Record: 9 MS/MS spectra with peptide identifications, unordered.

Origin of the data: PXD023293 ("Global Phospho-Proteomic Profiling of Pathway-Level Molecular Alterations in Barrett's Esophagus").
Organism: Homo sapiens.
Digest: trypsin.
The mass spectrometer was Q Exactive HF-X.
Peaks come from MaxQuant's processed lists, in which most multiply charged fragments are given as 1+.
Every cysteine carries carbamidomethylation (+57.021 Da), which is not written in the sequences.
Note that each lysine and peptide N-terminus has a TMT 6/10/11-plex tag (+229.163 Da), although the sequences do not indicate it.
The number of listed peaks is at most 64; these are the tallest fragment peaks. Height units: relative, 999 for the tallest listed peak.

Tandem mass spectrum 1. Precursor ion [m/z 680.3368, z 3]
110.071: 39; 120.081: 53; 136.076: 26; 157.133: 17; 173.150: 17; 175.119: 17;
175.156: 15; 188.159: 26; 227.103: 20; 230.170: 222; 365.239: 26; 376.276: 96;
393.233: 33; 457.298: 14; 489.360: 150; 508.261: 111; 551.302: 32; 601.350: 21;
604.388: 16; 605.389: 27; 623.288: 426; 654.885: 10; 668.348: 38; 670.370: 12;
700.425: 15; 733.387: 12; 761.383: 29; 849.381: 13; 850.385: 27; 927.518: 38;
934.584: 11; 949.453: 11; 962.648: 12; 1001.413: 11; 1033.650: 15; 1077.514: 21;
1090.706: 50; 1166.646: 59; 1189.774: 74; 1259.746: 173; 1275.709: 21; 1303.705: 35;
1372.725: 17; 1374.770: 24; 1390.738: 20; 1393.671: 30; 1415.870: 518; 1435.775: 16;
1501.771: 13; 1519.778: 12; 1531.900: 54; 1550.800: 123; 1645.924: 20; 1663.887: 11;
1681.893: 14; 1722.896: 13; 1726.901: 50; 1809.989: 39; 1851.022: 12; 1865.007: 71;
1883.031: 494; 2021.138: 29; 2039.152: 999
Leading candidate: AGVSGCFSTFQPTTGHR (highly likely)
Precursor mass error: -0.4 ppm
Measured neutral mass: 2037.989 Da
Fragment matches:
  175.119 y1
  668.348 y6
  457.298 b3
  601.350 b5
  761.383 b6
  733.387 a6
  110.071 immonium H
  120.081 immonium F
  230.170 whole tag

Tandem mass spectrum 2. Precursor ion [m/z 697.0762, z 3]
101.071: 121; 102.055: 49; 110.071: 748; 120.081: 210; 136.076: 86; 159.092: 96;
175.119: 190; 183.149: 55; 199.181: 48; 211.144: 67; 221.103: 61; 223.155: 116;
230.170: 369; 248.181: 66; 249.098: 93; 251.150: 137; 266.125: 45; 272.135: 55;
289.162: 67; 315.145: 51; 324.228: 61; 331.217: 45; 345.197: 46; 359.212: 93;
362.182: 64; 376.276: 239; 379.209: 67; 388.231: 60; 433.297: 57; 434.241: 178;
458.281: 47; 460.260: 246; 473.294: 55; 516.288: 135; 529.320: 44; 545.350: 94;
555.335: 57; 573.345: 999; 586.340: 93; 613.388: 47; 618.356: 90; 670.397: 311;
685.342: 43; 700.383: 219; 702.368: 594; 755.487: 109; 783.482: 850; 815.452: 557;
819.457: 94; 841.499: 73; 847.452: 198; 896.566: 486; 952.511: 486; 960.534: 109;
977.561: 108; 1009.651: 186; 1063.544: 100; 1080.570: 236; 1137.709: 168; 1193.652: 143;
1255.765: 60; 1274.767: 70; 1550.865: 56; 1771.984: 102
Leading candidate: ETLPLLLQHLWQVNR (almost certain)
Precursor mass error: +1.0 ppm
Measured neutral mass: 2088.207 Da
Fragment matches:
  175.119 y1
  289.162 y2
  388.231 y3
  516.288 y4
  702.368 y5
  815.452 y6
  952.511 y7
  1080.570 y8
  1193.652 y9
  359.212 b1
  460.260 b2
  573.345 b3
  670.397 b4
  783.482 b5
  896.566 b6
  1009.651 b7
  1137.709 b8
  1274.767 b9
  272.135 y2-17
  685.342 y5-17
  1063.544 y8-17
  555.335 b3-18
  331.217 a1
  545.350 a3
  755.487 a5
  183.149 int LP-28
  211.144 int LP
  223.155 int HL-28
  251.150 int HL
  266.125 int QH
  315.145 int WQ
  324.228 int LPL
  379.209 int LQH
  101.071 immonium Q
  102.055 immonium E
  110.071 immonium H
  159.092 immonium W
  230.170 whole tag

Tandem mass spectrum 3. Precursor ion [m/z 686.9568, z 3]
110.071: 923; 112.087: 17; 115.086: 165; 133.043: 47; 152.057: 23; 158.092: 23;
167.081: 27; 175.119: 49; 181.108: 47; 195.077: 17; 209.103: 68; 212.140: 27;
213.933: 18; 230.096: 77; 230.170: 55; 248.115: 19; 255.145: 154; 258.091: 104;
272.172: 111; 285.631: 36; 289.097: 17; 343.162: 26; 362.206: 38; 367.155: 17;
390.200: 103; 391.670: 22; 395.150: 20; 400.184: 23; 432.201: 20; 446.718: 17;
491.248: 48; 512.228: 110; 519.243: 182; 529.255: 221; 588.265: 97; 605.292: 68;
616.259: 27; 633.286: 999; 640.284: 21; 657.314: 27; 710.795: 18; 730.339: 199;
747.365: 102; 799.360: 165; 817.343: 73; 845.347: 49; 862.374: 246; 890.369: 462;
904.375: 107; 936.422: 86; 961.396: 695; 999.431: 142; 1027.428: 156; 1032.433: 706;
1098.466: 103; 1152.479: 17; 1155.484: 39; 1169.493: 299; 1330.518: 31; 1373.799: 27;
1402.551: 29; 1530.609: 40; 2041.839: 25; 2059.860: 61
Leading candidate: CENPCHAGSCQPCPR (almost certain)
Precursor mass error: -0.3 ppm
Measured neutral mass: 2057.849 Da
Fragment matches:
  175.119 y1
  272.172 y2
  432.201 y3
  529.255 y4
  657.314 y5
  817.343 y6
  904.375 y7
  961.396 y8
  1032.433 y9
  1169.493 y10
  390.200 b1
  519.243 b2
  633.286 b3
  730.339 b4
  890.369 b5
  1027.428 b6
  1098.466 b7
  1155.484 b8
  1402.551 b10
  1530.609 b11
  158.092 y1-17
  255.145 y2-17
  512.228 y4-17
  640.284 y5-17
  616.259 b3-17
  362.206 a1
  491.248 a2
  605.292 a3
  862.374 a5
  999.431 a6
  181.108 int HA-28
  209.103 int HA
  230.096 int PC-28
  258.091 int PC
  289.097 int CQ
  395.150 int PCH
  110.071 immonium H
  112.087 immonium R-17
  133.043 immonium C(cam)
  230.170 whole tag

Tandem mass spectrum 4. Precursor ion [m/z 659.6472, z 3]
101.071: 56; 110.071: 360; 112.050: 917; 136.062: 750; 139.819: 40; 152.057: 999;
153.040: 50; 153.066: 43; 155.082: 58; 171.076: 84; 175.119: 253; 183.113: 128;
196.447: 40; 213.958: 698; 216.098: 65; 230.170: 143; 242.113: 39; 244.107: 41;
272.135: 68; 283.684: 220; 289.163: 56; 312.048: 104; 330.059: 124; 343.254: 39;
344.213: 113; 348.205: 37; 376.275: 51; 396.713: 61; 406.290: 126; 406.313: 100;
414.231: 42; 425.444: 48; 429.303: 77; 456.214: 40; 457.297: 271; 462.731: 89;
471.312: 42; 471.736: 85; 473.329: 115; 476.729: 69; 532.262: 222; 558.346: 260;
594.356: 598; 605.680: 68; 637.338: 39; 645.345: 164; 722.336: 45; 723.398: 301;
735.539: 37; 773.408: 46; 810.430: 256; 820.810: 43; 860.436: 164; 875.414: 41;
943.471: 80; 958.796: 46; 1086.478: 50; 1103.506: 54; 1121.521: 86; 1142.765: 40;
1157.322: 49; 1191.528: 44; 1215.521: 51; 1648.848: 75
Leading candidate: NIHESCM(+15.99)SQIGWNR (almost certain)
Precursor mass error: +0.1 ppm
Measured neutral mass: 1975.920 Da
Fragment matches:
  175.119 y1
  289.163 y2
  532.262 y4
  645.345 y5
  773.408 y6
  860.436 y7
  344.213 b1
  457.297 b2
  594.356 b3
  723.398 b4
  810.430 b5
  272.135 y2-17
  943.471 y8-64
  1103.506 y9-64
  396.713 b5-18^2
  476.729 b6-18^2
  429.303 a2
  101.071 immonium Q
  110.071 immonium H
  230.170 whole tag

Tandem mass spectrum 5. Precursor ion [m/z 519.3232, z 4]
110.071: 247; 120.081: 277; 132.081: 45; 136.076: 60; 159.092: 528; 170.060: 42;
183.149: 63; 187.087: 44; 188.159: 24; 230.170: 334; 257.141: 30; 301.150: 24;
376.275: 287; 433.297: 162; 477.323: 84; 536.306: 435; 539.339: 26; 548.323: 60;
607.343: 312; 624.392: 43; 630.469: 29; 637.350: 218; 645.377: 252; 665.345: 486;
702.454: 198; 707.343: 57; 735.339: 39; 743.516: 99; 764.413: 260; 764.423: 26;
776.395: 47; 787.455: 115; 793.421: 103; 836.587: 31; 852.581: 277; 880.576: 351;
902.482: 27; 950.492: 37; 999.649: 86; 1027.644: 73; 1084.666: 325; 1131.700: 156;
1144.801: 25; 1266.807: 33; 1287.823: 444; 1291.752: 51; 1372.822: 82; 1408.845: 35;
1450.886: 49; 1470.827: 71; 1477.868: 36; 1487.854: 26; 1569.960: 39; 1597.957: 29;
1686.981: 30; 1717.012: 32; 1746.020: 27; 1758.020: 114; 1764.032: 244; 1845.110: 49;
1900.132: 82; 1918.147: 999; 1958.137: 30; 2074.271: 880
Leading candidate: KDLKDYFTK (almost certain)
Precursor mass error: -0.4 ppm
Measured neutral mass: 2073.264 Da
Fragment matches:
  376.275 y1
  477.323 y2
  624.392 y3
  787.455 y4
  902.482 y5
  1372.822 y7
  1487.854 y8
  702.454 b2
  1287.823 b5
  1450.886 b6
  1597.957 b7
  1470.827 y8-17
  1569.960 a7
  2074.271 parent
  120.081 immonium F
  136.076 immonium Y
  230.170 whole tag

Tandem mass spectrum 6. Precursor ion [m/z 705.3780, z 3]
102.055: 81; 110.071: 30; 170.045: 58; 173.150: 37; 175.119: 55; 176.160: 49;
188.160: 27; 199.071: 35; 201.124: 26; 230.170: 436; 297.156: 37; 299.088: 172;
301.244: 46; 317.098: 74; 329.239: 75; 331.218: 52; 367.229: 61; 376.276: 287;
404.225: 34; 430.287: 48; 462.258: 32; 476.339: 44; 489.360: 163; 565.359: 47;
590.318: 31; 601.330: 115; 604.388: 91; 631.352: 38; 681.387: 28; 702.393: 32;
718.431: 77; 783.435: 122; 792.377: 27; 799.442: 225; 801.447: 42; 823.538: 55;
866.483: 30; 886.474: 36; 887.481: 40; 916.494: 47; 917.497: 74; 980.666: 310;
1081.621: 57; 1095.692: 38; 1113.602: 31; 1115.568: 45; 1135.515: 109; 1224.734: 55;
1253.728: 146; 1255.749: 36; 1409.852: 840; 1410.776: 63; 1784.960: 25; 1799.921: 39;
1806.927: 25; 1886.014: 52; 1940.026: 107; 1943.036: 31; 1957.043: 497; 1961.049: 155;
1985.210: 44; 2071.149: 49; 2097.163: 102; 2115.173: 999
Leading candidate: HFSVTAEGGLSPAQVTGAR (highly likely)
Precursor mass error: +0.1 ppm
Measured neutral mass: 2113.112 Da
Fragment matches:
  175.119 y1
  404.225 y4
  631.352 y6
  702.393 y7
  799.442 y8
  886.474 y9
  1113.602 y12
  367.229 b1
  601.330 b3
  801.447 b5
  1115.568 b9
  783.435 b5-18
  102.055 immonium E
  110.071 immonium H
  230.170 whole tag
  887.481 y9 isotope

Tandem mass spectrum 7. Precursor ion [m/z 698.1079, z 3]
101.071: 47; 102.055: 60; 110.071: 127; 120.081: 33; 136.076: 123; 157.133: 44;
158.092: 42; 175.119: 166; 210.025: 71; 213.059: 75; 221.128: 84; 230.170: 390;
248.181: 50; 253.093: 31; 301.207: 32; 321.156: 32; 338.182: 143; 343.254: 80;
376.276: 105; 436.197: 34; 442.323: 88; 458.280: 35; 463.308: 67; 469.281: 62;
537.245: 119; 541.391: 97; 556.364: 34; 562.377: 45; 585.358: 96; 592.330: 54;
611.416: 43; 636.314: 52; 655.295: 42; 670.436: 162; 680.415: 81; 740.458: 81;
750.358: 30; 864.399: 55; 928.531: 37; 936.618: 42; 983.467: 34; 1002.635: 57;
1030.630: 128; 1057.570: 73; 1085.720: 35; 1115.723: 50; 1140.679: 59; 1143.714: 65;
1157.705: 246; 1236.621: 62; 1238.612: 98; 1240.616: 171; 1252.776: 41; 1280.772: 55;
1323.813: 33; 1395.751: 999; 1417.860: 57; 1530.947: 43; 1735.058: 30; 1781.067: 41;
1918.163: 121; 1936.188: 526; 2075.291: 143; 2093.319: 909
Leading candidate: AVKREDLFIVSK (highly likely)
Precursor mass error: -0.3 ppm
Measured neutral mass: 2091.302 Da
Fragment matches:
  376.276 y1
  463.308 y2
  562.377 y3
  301.207 b1
  1157.705 b6
  1417.860 b8
  1530.947 b9
  1140.679 b6-17
  1252.776 b7-18
  102.055 immonium E
  120.081 immonium F
  230.170 whole tag

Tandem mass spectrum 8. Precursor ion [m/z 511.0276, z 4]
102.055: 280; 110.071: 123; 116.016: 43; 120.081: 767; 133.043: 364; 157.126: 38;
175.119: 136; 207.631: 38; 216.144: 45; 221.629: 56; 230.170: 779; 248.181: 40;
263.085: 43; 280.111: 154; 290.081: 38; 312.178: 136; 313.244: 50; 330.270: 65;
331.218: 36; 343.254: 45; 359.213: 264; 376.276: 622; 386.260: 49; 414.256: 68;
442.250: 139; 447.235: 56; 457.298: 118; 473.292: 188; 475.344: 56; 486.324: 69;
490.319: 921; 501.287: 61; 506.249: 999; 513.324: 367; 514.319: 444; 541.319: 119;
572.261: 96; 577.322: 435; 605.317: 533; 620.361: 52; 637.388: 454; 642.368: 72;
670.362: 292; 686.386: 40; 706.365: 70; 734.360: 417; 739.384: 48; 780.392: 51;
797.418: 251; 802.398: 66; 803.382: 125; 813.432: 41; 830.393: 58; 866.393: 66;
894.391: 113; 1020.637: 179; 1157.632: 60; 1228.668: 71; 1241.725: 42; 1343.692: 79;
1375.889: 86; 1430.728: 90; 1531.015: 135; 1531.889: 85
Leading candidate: LGGGPSDAKEVMEHR (highly likely)
Precursor mass error: -0.7 ppm
Measured neutral mass: 2040.081 Da
Fragment matches:
  175.119 y1
  312.178 y2
  572.261 y4
  1157.632 y7
  1228.668 y8
  1343.692 y9
  1430.728 y10
  343.254 b1
  457.298 b3
  514.319 b4
  813.432 b7
  1241.725 b9
  486.324 a4
  102.055 immonium E
  110.071 immonium H
  230.170 whole tag

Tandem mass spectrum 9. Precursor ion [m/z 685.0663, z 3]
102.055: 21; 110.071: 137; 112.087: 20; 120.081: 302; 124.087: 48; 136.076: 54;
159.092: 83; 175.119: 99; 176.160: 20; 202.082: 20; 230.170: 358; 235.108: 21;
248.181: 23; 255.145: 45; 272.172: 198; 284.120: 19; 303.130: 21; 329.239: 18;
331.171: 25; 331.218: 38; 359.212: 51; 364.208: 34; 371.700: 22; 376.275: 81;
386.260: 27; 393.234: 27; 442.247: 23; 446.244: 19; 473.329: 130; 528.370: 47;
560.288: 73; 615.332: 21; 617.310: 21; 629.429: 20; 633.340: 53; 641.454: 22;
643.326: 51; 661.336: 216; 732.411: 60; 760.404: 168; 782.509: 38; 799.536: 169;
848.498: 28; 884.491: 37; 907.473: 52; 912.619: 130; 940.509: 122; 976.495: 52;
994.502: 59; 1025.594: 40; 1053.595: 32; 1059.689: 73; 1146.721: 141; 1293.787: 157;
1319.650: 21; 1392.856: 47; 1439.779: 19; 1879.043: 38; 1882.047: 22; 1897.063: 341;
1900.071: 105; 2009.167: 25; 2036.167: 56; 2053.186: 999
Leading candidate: ESNTVFSFLGLKPR (almost certain)
Precursor mass error: -0.1 ppm
Measured neutral mass: 2052.177 Da
Fragment matches:
  175.119 y1
  272.172 y2
  629.429 y3
  799.536 y5
  912.619 y6
  1059.689 y7
  1146.721 y8
  1293.787 y9
  1392.856 y10
  359.212 b1
  446.244 b2
  560.288 b3
  661.336 b4
  760.404 b5
  907.473 b6
  994.502 b7
  255.145 y2-17
  782.509 y5-17
  643.326 b4-18
  976.495 b7-18
  331.218 a1
  633.340 a4
  732.411 a5
  2053.186 parent
  202.082 int SN
  235.108 int FS
  303.130 int SNT
  528.370 int GLK
  641.454 int LGLK
  102.055 immonium E
  112.087 immonium R-17
  120.081 immonium F
  230.170 whole tag